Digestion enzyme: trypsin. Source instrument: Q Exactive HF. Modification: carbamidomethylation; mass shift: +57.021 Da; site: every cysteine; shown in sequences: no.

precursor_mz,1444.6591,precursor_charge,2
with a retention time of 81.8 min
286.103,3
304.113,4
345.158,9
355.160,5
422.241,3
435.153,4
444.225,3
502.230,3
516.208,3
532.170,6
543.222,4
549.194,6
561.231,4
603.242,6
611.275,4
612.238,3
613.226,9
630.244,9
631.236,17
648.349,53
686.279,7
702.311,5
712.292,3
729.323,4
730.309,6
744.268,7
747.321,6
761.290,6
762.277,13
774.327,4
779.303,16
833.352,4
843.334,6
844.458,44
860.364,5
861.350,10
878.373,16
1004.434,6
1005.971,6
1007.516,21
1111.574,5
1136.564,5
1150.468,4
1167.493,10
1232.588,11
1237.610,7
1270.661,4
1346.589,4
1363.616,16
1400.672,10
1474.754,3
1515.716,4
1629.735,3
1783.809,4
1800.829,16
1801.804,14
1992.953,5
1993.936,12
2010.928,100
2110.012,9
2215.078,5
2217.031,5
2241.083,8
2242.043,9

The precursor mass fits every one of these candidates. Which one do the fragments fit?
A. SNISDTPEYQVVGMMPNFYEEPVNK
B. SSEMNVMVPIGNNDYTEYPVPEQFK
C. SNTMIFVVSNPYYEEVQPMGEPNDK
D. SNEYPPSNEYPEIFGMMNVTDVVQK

(B)

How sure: secure
What each peak is: {"286.103": "b3-H2O", "304.113": "b3", "345.158": "internal MNV", "355.160": "internal PEQ", "422.241": "y3", "435.153": "b4", "444.225": "internal NVMV", "502.230": "internal PEQF", "532.170": "b5-NH3", "549.194": "b5", "611.275": "internal PIGNND", "630.244": "b6-H2O", "631.236": "b6-NH3", "761.290": "b7-H2O", "762.277": "b7-NH3", "779.303": "b7", "844.458": "y7", "860.364": "b8-H2O", "861.350": "b8-NH3", "878.373": "b8", "1005.971": "y17(2+)", "1007.516": "y8", "1136.564": "y9", "1237.610": "y10", "1400.672": "y11", "1515.716": "y12", "1629.735": "y13", "1783.809": "y15-NH3", "1800.829": "y15", "1992.953": "y17-H2O", "1993.936": "y17-NH3", "2010.928": "y17", "2110.012": "y18", "2241.083": "y19"}